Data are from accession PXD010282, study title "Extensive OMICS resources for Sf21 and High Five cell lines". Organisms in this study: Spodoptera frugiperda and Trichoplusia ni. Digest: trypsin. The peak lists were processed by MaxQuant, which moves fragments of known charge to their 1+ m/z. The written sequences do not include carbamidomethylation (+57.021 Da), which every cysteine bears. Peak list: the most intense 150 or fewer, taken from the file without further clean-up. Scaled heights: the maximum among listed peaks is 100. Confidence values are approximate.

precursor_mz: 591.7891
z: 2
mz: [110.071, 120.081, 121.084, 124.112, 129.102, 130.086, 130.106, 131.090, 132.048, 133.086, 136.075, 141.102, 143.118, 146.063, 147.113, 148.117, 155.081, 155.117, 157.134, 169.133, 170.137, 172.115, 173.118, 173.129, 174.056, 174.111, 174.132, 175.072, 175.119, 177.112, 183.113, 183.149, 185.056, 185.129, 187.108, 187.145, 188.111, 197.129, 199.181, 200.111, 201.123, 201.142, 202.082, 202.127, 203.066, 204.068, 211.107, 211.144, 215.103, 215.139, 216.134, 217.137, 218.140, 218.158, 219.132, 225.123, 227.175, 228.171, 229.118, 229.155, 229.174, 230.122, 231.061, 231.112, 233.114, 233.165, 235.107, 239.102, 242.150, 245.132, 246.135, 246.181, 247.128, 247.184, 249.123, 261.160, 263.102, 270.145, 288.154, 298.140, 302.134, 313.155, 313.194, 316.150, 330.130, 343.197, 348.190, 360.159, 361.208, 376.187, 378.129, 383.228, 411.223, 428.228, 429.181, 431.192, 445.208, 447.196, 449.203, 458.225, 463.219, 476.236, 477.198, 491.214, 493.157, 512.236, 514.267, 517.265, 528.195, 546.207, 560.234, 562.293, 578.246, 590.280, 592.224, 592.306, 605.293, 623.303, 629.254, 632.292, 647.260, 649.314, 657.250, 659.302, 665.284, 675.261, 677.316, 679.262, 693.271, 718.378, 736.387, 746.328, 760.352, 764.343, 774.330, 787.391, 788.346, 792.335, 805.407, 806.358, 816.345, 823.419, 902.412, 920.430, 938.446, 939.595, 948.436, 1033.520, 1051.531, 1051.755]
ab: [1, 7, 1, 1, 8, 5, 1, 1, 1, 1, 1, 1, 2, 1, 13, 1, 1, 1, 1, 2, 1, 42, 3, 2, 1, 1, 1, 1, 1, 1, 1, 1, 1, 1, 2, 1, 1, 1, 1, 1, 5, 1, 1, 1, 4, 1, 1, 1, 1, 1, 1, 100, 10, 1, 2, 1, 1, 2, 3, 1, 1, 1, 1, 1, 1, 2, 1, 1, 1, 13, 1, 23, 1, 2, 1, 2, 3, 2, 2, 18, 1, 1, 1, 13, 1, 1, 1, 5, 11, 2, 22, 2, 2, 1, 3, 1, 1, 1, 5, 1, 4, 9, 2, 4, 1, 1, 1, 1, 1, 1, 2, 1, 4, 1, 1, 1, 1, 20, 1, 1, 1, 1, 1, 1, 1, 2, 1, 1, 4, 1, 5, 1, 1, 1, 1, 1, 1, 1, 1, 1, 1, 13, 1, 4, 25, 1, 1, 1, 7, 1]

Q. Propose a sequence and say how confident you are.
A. MLDSIFDDVK
ID confidence: 99%
Next best: none

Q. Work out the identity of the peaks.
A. a(2) = 217.137; y(8) = 938.446; y(2) = 246.181; internal-FDD = 378.129; y(5) = 623.303; internal-LDS-H2O = 298.140; y(1) = 147.113; b(2) = 245.132; internal-LDS = 316.150; y(7) = 823.419; y(3) = 361.208; a(2) M+1 = 218.140; y(4) = 476.236; y(1)-H2O = 129.102; y(9) = 1051.531; F immonium = 120.081; b(3) = 360.159; y(6) = 736.387; y(1)-NH3 = 130.086; internal-SI = 201.123; internal-IFDD = 491.214; internal-DS = 203.066; y(8)-H2O = 920.430; internal-DSIF = 463.219; internal-LD = 229.118; internal-FD = 263.102; b(4)-H2O = 429.181; y(2)-H2O = 228.171; y(2) M+1 = 247.184; internal-SI-CO = 173.129; internal-FDDV = 477.198; internal-IFD = 376.187; internal-IF = 261.160; internal-DV-CO = 187.108; internal-IF-CO = 233.165; internal-SI-H2O = 183.113; b(2) M+1 = 246.135; internal-DDV = 330.130; internal-SIF = 348.190; y(5)-H2O = 605.293; y(4)-H2O = 458.225; y(9)-H2O = 1033.520; internal-DD = 231.061; y(3)-H2O = 343.197; internal-DS-CO = 175.072; internal-DV = 215.103; internal-FD-CO = 235.107; y(7)-H2O = 805.407; y(1) M+1 = 148.117; internal-DS-H2O = 185.056; y(9)-H2O++ = 517.265; y(1)-H2O M+1 = 130.106; y(2)-NH3 = 229.155; F immonium M+1 = 121.084; internal-SI M+1 = 202.127; internal-SI-CO M+1 = 174.132; y(1)-NH3 M+1 = 131.090; y(6)-H2O = 718.378; internal-DS M+1 = 204.068; internal-LD M+1 = 230.122; y(2)-H2O M+1 = 229.174; internal-DV-CO M+1 = 188.111

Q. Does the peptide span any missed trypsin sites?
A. Missed cleavages: none.

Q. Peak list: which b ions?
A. b2 and b3.